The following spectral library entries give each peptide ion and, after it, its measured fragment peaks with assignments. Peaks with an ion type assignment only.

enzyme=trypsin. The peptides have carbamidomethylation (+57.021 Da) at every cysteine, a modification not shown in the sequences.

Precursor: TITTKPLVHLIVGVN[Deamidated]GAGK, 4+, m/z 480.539
> (145.061 2) [int N[Deamidated]G-CO]
> (147.113 20) [y1]
> (157.097 3) [int VG]
> (173.055 2) [int N[Deamidated]G]
> (183.149 2) [int PL-CO]
> (185.092 2) [int TT-H2O]
> (186.124 4) [y2-H2O]
> (187.108 7) [y2-NH3]
> (187.144 100) [a2]
> (203.103 2) [int TT]
> (204.134 35) [y2]
> (211.144 8) [int PL]
> (215.104 4) [int VN[Deamidated]]
> (215.139 23) [b2]
> (230.151 7) [int TK]
> (251.151 2) [int HL]
> (275.171 10) [y3]
> (301.113 2) [int N[Deamidated]GAG]
> (332.193 38) [y4]
> (430.198 6) [y5-NH3]
> (447.220 50) [y5]
> (447.275 4) [int PLVH]
> (560.357 4) [int PLVHL]
> (603.312 13) [y7]
> (673.439 2) [int PLVHLI]
> (815.463 4) [y9]
> (854.536 10) [b8]
Confidence: secure

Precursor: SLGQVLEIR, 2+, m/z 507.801
> (72.081 44) [immonium V]
> (84.045 15) [immonium E-H2O]
> (86.096 100) [immonium L/I]
> (101.071 10) [immonium Q]
> (102.055 12) [immonium E]
> (112.086 2) [immonium R-NH3]
> (173.128 65) [a2]
> (175.119 12) [y1]
> (186.087 8) [int GQ]
> (201.124 15) [b2]
> (258.145 4) [b3]
> (288.203 10) [y2]
> (417.245 3) [y3]
> (530.330 12) [y4]
> (629.398 13) [y5]
> (814.478 28) [y7]
Confidence: secure